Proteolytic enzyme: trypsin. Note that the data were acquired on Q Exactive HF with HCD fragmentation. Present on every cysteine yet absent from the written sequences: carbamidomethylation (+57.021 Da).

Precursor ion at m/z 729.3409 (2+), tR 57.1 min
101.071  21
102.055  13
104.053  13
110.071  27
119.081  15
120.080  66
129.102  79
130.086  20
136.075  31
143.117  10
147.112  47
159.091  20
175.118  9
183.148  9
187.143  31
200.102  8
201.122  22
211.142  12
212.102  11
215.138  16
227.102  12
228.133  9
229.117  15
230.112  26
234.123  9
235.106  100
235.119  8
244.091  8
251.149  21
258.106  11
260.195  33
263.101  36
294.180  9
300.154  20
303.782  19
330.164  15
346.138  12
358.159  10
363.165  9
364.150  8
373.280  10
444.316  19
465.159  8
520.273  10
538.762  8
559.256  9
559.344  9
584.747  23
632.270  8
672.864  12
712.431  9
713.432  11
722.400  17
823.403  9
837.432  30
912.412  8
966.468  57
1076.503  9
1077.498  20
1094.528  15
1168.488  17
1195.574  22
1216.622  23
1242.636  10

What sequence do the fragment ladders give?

The precursor is at m/z 729.3409, its charge is 2+, and its neutral mass is 1456.667 Da.

y ladder from the C-terminus, baseline water + proton = 19.018:
y1 147.112: +128.094 = K
y2 260.195: +113.083 = L/I
y3 373.280: +113.085 = L/I
y4 444.316: +71.036 = A
y5 559.344: +115.028 = D
y6 722.400: +163.056 = Y
y7 837.432: +115.032 = D
y8 966.468: +129.036 = E
y9 1094.528: +128.060 = Q
y10 1195.574: +101.046 = T
Spacing between the final y ion and MH+: 262.10 = maybe D + F, or M + M; order not shown

b ladder, read from the N-terminal end, beginning with a proton (1.007):
b2 263.101: +262.094 = maybe D + F, or M + M; order not shown
b3 364.150: +101.049 = T

Together the steps give [262.094]TQEDYDALLK, with each open stretch written as its mass. Mass does not tell L from I, so L stands for either.

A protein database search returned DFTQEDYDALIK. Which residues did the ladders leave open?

262.094 Da is DF, whose residues add up to 262.095.
Peptide mass: 1456.672 Da (calculated).

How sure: confident, 99%
Annotated peaks: 235.106 [a2]; 129.102 [y1-18]; 120.080 [imm(F)]; 966.468 [y8]; 147.112 [y1]; 263.101 [b2]; 260.195 [y2]; 136.075 [imm(Y)]; 837.432 [y7]; 230.112 [internal TQ]; 1195.574 [y10]; 101.071 [imm(Q)]; 1077.498 [y9-17]; 130.086 [y1-17]; 300.154 [internal DAL]; 444.316 [y4]; 722.400 [y6]; 1094.528 [y9]; 102.055 [imm(E)]; 346.138 [b3-18]; 258.106 [internal QE]; 212.102 [internal TQ-18]; 373.280 [y3]; 559.344 [y5]; 538.762 [y9-18^2+]; 364.150 [b3]; 465.159 [internal DYDA]